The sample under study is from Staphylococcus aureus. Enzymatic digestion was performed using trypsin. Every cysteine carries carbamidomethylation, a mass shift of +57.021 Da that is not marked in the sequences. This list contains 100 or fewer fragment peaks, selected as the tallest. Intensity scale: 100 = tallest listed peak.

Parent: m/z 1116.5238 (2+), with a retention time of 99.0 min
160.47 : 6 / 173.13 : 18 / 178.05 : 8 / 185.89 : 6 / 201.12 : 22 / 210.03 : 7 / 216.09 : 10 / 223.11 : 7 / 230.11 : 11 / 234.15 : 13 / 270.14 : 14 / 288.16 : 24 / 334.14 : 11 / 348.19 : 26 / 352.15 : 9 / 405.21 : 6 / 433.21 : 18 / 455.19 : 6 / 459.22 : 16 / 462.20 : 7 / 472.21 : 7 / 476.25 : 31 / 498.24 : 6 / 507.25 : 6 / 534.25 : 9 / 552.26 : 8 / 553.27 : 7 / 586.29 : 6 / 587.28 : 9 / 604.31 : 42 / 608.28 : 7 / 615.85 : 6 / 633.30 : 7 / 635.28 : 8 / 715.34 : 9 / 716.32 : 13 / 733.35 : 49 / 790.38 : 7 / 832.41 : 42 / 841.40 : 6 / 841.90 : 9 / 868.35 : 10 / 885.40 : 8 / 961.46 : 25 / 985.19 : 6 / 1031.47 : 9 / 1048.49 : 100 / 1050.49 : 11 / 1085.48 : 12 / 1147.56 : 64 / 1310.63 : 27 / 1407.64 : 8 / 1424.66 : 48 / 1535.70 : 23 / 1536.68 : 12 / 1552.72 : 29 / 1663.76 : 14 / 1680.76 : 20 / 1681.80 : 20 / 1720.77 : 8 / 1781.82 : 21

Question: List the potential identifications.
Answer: SISYTQQNYVSEVEQQNSK (0.99)

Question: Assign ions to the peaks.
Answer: a2 = 173.13; b2 = 201.12; internal TQ = 230.11; y2 = 234.15; b3-18 = 270.14; b3 = 288.16; internal SYT-18 = 334.14; y3 = 348.19; internal SYT = 352.15; b4-18 = 433.21; y4-17 = 459.22; internal TQQN = 472.21; y4 = 476.25; b5-18 = 534.25; b5 = 552.26; y5-18 = 586.29; y5-17 = 587.28; y5 = 604.31; y6-18 = 715.34; y6-17 = 716.32; y6 = 733.35; b7-18 = 790.38; y7 = 832.41; y8 = 961.46; y9-17 = 1031.47; y9 = 1048.49; b9 = 1085.48; y10 = 1147.56; y11 = 1310.63; y12-17 = 1407.64; y12 = 1424.66; y13-17 = 1535.70; y13 = 1552.72; y14-17 = 1663.76; y14 = 1680.76; y15 = 1781.82

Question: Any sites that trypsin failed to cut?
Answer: Missed sites: 0.

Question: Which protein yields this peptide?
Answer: Leukocidin-S subunit (lukS, P31716), residues 165 to 183 (shared; other genes: 10).

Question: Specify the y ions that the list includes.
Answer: y2, y3, y4, y5, y6, y7, y8, y9, y10, y11, y12, y13, y14 and y15.

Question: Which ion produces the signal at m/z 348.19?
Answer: You are looking at y3 at m/z 348.19, which corresponds to the last 3 residues (NSK), charge 1+.